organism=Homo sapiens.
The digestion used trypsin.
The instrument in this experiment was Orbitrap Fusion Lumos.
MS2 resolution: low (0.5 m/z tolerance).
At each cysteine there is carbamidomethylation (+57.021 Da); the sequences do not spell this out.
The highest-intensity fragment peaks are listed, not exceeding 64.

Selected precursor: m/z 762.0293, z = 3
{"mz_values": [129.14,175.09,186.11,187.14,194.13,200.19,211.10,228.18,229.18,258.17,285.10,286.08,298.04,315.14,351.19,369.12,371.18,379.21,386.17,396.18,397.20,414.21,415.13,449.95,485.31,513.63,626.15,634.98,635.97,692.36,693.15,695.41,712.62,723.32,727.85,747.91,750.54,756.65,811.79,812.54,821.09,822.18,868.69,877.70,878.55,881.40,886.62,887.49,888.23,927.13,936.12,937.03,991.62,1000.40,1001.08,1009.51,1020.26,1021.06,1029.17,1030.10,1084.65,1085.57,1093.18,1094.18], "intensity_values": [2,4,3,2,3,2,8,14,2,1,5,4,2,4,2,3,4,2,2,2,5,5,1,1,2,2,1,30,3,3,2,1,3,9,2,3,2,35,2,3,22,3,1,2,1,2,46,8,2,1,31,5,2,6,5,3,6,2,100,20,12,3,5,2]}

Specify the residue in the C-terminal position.
Arginine, written R.

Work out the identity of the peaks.
175.09 y_1 | 371.18 y_3 | 186.11 y_3 2+ | 634.98 y_12 2+ | 692.36 y_13 2+ | 727.85 y_14 2+ | 821.09 y_16 2+ | 886.62 y_17 2+ | 936.12 y_18 2+ | 1000.40 y_19 2+ | 1029.17 y_20 2+ | 1093.18 y_21 2+ | 228.18 b_2 | 285.10 b_3 | 414.21 b_4 | 1009.51 y_10-NH3 | 1084.65 y_21-NH3 2+ | 211.10 b_2-NH3 | 397.20 b_4-NH3 | 723.32 y_21-H2O 3+ or y_21-NH3 3+ | 415.13 b_4 iso1

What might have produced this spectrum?
VQGEVMEGADNQGAGEQGRPVR
Posterior probability: 99%